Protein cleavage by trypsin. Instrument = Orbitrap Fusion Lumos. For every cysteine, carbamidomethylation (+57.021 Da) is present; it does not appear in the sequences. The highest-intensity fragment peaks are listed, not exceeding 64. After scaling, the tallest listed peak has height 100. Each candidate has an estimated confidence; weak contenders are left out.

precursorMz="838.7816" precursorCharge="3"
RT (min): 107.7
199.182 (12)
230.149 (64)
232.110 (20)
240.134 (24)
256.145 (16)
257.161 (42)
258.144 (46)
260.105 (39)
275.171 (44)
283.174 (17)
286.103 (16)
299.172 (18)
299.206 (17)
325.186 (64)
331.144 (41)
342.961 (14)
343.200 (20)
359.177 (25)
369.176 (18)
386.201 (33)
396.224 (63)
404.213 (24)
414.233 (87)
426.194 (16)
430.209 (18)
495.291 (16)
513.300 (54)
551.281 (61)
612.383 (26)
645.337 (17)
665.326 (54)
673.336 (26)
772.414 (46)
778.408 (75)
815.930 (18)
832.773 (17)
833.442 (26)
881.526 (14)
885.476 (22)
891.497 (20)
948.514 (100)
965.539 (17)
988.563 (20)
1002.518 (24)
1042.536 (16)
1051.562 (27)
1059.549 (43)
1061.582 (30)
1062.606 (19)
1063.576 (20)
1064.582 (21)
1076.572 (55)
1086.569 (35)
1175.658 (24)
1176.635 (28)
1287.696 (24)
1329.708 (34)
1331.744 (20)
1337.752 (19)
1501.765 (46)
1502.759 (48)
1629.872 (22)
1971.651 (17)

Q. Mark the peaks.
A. internal TK = 230.149, internal VC-CO = 232.110, y2-H2O = 257.161, y2-NH3 = 258.144, internal VC = 260.105, y2 = 275.171, internal QGI = 299.172, internal KAV = 299.206, b3-H2O = 325.186, internal AVC = 331.144, b3 = 343.200, internal VCV = 359.177, internal DGPV = 369.176, y3-H2O = 386.201, b4-H2O = 396.224, y3 = 404.213, b4 = 414.233, internal AVCV = 430.209, b5-H2O = 495.291, b5 = 513.300, y4 = 551.281, a6 = 645.337, y5 = 665.326, b6 = 673.336, b7 = 772.414, y6 = 778.408, parent-H2O(3+) = 832.773, b8 = 885.476, y7 = 891.497, y8 = 948.514, y19-NH3(2+) = 1042.536, y9-NH3 = 1059.549, y9 = 1076.572, y20(2+) = 1086.569, y10 = 1175.658, y12 = 1329.708, y14 = 1501.765, y14 13C = 1502.759, y15 = 1629.872

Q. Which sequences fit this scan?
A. [Acetyl]-ATKAVCVLKGDGPVQGIINFEQK, 99%

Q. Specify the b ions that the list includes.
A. b3, b4, b5, b6, b7 and b8.

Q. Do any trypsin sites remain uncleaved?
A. 2, C-terminal to K3 and K9.

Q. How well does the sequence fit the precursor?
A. Calculated m/z 838.7843 implies an error of -3.3 ppm.

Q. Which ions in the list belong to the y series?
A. y2, y3, y4, y5, y6, y7, y8, y9, y10, y12, y14, y15 and y20.